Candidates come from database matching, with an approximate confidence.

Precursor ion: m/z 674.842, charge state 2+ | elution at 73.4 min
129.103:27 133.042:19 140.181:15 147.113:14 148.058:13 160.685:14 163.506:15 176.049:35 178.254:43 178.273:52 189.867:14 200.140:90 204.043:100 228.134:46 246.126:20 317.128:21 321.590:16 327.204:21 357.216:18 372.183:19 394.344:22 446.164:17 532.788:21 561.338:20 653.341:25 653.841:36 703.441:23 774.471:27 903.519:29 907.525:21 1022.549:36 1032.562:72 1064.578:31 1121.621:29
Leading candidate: [Carbamyl]-C[Carbamidomethyl]IEEAIDKLSK
Estimated probability: 85%
Mods: carbamylation on the N-terminus and carbamidomethylation on C1
Elemental formula: C56H97N15O21S
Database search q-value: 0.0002
Explained peaks: 129.103 = y1-H2O, 133.042 = immonium C(cam), 147.113 = y1, 176.049 = a1, 204.043 = b1, 317.128 = b2, 357.216 = IDK internal, 446.164 = b3, 703.441 = y6, 774.471 = y7, 903.519 = y8, 1032.562 = y9

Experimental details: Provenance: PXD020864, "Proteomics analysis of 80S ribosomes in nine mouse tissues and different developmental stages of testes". The sample comes from Mus musculus. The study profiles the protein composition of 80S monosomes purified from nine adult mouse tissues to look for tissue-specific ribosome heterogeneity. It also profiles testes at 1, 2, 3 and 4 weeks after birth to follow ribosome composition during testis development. Sample details: material: liver; time: adult; extract: 80S ribosome (monosome) proteins. The protease used was trypsin. Instrument = Orbitrap Fusion Lumos; fragmentation = HCD.